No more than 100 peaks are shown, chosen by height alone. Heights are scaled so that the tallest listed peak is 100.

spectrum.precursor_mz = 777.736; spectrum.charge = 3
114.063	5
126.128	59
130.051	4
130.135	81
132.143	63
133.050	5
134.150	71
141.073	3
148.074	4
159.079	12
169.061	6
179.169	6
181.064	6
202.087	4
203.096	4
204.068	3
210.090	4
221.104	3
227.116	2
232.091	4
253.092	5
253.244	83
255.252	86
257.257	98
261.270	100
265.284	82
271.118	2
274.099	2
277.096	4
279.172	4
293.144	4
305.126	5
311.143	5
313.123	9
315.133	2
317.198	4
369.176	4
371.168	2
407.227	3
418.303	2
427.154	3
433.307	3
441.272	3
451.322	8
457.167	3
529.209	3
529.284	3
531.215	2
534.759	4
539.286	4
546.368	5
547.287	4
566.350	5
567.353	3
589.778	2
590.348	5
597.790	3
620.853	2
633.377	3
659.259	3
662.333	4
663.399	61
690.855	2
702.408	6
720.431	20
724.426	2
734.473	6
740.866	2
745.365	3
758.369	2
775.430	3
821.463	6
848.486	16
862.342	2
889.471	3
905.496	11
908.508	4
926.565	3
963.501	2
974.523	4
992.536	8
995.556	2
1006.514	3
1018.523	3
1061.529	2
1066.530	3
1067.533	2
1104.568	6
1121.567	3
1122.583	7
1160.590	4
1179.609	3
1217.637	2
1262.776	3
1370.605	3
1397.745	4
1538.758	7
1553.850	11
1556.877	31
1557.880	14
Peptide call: (tmtpro)-LQSSQGSEGSGTSSAPDK(tmtpro)
Assignment confidence: 99%
Formula: C83[13C]14H161N23[15N]4O38
Theoretical neutral mass: 2330.1847 Da
Bond coverage: 13 of 17
Order not fixed by the main ion series: G9-T12, S14-A15
Ions assigned: 126.128 reporter | 130.135 reporter | 132.143 reporter | 134.150 reporter | 418.303 b1 | 451.322 y1 | 546.368 b2 | 566.350 y2 | 567.353 y2 13C | 633.377 b3 | 663.399 y3 | 702.408 b4-H2O | 720.431 b4 | 821.463 y5 | 848.486 b5 | 905.496 b6 | 908.508 y6 | 974.523 b7-H2O | 992.536 b7 | 1104.568 b8-NH3 | 1121.567 b8 | 1160.590 b9-H2O

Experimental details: The material is from Cricetulus griseus. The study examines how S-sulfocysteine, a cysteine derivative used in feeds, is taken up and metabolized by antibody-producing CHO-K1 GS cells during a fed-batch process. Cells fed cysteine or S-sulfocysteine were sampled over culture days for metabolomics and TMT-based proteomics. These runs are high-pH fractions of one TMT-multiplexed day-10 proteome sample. Recorded for this sample: run type: fraction series; strain: CHO-K1 GS; material: cells; extract: tryptic peptides, high pH reversed-phase fraction; fraction: fraction 2. The proteins had been digested by trypsin. Mass spectrometer: timsTOF Pro.